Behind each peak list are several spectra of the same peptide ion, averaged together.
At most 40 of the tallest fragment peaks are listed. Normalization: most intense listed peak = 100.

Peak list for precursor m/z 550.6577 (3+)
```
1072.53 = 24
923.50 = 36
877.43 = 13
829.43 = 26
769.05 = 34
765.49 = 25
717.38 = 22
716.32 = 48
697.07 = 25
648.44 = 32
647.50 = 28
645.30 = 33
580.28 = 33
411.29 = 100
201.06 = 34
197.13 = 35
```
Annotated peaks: {"y6+": 645.30, "y7+": 716.32, "y8+": 829.43, "y12++": 648.44, "b7++": 411.29, "y7+ isotope": 717.38}
First choice: KLLLTHDLANAAELK
Reliability: highly likely, 90%
Modified residues: none; Molecular formula: C74H128N20O22; Calculated monoisotopic mass: 1648.9512 Da

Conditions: The material is from Zea mays. Fragmentation = HCD. Expect fragment mass errors of up to 0.5 m/z.